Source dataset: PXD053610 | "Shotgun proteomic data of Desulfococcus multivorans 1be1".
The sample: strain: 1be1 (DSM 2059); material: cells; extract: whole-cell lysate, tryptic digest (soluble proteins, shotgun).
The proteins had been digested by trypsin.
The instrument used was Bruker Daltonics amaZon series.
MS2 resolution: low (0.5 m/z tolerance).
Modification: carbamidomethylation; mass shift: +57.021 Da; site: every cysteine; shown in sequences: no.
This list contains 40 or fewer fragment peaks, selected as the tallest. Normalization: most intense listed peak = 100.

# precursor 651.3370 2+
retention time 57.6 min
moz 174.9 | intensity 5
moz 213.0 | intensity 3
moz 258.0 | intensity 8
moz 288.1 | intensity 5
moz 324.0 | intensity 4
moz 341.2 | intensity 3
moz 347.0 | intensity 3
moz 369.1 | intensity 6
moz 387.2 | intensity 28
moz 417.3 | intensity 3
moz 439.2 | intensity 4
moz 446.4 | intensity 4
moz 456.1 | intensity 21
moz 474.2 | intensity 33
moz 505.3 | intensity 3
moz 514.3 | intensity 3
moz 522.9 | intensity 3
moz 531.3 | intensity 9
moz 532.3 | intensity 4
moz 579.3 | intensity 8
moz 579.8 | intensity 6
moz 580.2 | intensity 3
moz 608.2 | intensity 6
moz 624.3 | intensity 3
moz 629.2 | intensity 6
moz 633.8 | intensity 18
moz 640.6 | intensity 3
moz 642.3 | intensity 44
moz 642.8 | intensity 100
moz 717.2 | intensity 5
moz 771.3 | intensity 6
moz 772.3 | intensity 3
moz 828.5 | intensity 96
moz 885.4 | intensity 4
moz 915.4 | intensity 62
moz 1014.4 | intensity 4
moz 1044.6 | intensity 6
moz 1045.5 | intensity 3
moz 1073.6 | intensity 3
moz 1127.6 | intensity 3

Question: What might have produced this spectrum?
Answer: SGLESPAENELR
Reliability: 0.99

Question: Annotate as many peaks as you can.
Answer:
288.1 → y2 +LR
417.3 → y3 +E
531.3 → y4 +N
828.5 → y7 +PAE
915.4 → y8 +S
1044.6 → y9 +E
522.9 → y9²⁺
579.3 → y10²⁺ +L
258.0 → b3 +SGL
387.2 → b4 +E
474.2 → b5 +S
771.3 → b8 +PAE
885.4 → b9 +N
1014.4 → b10 +E
1127.6 → b11 +L
514.3 → y4-NH3
369.1 → b4-H2O
456.1 → b5-H2O
624.3 → b7-H2O
642.8 → precursor-H2O²⁺
532.3 → y4 isotope
772.3 → b8 isotope
1045.5 → y9 isotope

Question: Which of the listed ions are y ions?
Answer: y2, y3, y4, y7, y8, y9 and y10.

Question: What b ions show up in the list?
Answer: b3, b4, b5, b8, b9, b10 and b11.

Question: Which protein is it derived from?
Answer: DUF3786 domain-containing protein (dsmv_0563, S7UU43), residues 30 to 41.